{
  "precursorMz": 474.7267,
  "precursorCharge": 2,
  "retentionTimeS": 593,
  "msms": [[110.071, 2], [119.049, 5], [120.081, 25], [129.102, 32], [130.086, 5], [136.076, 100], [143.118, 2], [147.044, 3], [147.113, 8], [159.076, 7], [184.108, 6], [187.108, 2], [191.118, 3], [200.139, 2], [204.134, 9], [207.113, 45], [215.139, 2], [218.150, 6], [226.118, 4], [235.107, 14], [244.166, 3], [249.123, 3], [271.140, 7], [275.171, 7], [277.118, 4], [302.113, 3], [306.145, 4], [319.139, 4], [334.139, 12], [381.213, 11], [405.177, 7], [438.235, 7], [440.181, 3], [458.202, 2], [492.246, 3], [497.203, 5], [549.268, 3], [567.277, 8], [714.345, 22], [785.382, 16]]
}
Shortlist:
1. YAFE[+57.0215]YAK (medium, 75%)
2. none of these (very low, 25%)
Observed mass: 947.439 Da
What each peak is:
120.08  F immonium
129.10  y1-18
130.09  y1-17
136.08  Y immonium
147.11  y1
200.14  y2-18
207.11  a2
218.15  y2
235.11  b2
306.15  int(FE[+57.0215]-28)
334.14  int(FE[+57.0215])
381.21  y3
405.18  int(AFE[+57.0215])
497.20  int(FE[+57.0215]Y)
549.27  y4-18
567.28  y4
714.35  y5
785.38  y6

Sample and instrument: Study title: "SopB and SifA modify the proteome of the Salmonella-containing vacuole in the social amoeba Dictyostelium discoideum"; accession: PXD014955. The study covers Dictyostelium discoideum and Salmonella enterica subsp. enterica serovar Typhimurium str. 14028S. Recorded for this sample: fraction: gel slice 7. The digestion used trypsin. Data were collected with HCD fragmentation on Q Exactive.